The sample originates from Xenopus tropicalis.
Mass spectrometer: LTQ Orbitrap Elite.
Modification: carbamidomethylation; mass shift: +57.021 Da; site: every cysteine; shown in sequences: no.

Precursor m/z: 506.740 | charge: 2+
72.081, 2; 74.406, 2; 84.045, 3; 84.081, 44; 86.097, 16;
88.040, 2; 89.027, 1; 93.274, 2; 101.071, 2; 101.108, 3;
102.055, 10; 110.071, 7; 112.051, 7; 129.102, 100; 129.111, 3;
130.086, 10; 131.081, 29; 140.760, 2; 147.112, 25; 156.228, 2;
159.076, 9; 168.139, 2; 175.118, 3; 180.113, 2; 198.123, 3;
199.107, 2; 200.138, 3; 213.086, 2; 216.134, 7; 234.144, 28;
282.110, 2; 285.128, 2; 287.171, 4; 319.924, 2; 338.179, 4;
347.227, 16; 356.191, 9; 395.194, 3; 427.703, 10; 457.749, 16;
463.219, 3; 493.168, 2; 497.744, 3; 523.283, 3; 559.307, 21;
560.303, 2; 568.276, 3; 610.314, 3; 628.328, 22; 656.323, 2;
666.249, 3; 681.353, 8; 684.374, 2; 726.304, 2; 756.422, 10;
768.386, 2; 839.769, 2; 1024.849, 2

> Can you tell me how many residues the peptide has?
Residues: 9.

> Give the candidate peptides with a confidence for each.
SAKS(+79.97)PDISK
How sure: firm
Could also be: n/a

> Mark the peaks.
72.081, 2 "unknown"; 74.406, 2 "unknown"; 84.045, 3 "unknown"; 84.081, 44 "imm K-NH3"; 86.097, 16 "imm L/I";
88.040, 2 "imm D"; 89.027, 1 "unknown"; 93.274, 2 "unknown"; 101.071, 2 "unknown"; 101.108, 3 "imm K";
102.055, 10 "unknown"; 110.071, 7 "unknown"; 112.051, 7 "unknown"; 129.102, 100 "y1-H2O"; 129.111, 3 "unknown";
130.086, 10 "y1-NH3"; 131.081, 29 "a2"; 140.760, 2 "unknown"; 147.112, 25 "y1"; 156.228, 2 "unknown";
159.076, 9 "b2"; 168.139, 2 "unknown"; 175.118, 3 "unknown"; 180.113, 2 "unknown"; 198.123, 3 "unknown";
199.107, 2 "unknown"; 200.138, 3 "int(AK)"; 213.086, 2 "int(PD)"; 216.134, 7 "y2-H2O"; 234.144, 28 "y2";
282.110, 2 "unknown"; 285.128, 2 "unknown"; 287.171, 4 "b3"; 319.924, 2 "unknown"; 338.179, 4 "unknown";
347.227, 16 "y3"; 356.191, 9 "b4-H3PO4"; 395.194, 3 "unknown"; 427.703, 10 "y7^2+"; 457.749, 16 "precursor-H3PO4^2+";
463.219, 3 "y8^2+"; 493.168, 2 "int(S(+79.97)PDI)"; 497.744, 3 "unknown"; 523.283, 3 "unknown"; 559.307, 21 "y5";
560.303, 2 "y5 isotope"; 568.276, 3 "b6-H3PO4"; 610.314, 3 "unknown"; 628.328, 22 "y6-H3PO4"; 656.323, 2 "unknown";
666.249, 3 "b6"; 681.353, 8 "b7-H3PO4"; 684.374, 2 "unknown"; 726.304, 2 "y6"; 756.422, 10 "y7-H3PO4";
768.386, 2 "b8-H3PO4"; 839.769, 2 "unknown"; 1024.849, 2 "unknown"

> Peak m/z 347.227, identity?
Peak at m/z 347.227, assigned y3: the last 3 residues (ISK), charge 1+.

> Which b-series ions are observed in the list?
b2, b3 and b6.